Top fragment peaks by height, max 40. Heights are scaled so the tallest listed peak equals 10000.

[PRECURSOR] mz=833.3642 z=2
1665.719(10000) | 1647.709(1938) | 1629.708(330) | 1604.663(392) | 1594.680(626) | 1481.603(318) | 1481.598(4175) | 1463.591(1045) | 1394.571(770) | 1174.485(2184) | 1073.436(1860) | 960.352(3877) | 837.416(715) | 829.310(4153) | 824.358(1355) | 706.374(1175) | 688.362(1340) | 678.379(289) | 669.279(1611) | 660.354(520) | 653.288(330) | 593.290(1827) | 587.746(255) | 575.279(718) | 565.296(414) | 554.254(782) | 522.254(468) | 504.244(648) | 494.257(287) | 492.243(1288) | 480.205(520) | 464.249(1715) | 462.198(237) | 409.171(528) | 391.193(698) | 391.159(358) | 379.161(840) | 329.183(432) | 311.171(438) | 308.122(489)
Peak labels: 308.122 internal-SGY; 311.171 b4-H2O+; 329.183 b4+; 391.193 y3+; 409.171 internal-SGYT; 464.249 a5+; 492.243 b5+; 554.254 y4+; 565.296 a6+; 575.279 b6-H2O+; 587.746 y9++; 593.290 b6+; 669.279 y5+; 678.379 a7+; 688.362 b7-H2O+; 706.374 b7+; 824.358 precursor-H2O++; 829.310 y6+; 837.416 b8+; 960.352 y7+; 1073.436 y8+; 1174.485 y9+; 1394.571 y11+; 1463.591 y12-H2O+; 1481.603 y12+; 1594.680 y13+; 1665.719 precursor+
Proposed peptide: AISGYTLMC[Carbamidomethyl]DYSER
How sure: 99%
Mods: carbamidomethylation on C9
Molecular formula: C70H108N18O25S2
Monoisotopic mass: 1664.7174 Da
Error: -2.2 ppm
Share of listed intensity explained: 79%
Bond coverage: 11 of 13
Neutral mass: 1664.714 Da

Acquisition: The sample originates from Akkermansia muciniphila ATCC BAA-835. Conditions of this sample: strain: ATCC BAA-835; treatment: monoculture; medium: BHI base medium; material: cell pellet; time: 24 h. The protein sample was treated with trypsin for digestion. MS instrument: timsTOF Pro.